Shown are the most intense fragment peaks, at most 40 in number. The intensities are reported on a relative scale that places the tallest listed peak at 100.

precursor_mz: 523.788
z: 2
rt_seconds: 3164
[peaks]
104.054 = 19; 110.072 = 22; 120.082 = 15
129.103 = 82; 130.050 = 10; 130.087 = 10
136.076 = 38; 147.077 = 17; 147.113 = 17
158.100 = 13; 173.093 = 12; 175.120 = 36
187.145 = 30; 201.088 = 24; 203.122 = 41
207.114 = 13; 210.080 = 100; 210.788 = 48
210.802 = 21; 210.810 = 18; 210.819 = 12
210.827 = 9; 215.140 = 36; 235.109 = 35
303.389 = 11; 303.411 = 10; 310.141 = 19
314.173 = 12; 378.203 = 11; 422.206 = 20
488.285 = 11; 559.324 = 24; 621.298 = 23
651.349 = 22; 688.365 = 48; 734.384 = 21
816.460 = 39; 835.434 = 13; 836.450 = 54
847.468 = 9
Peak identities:
- 175.120: y1 +R
- 488.285: y4 +LAE
- 559.324: y5 +A
- 688.365: y6 +E
- 816.460: y7 +K
- 203.122: a2
- 314.173: int EAL
- 104.054: immonium M
Possible sequences:
  MVKEALAER (99%)
Mods: none
Chemical formula: C44H79N13O14S
Theoretical neutral mass: 1045.5590 Da
Share of listed intensity explained: 22%
Observed mass: 1045.561 Da
Order not fixed by the main ion series: M1-V2, L6-E8

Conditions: The biological source of the sample is Drosophila melanogaster. Proteolysis was carried out with trypsin. Fragmentation was done with HCD.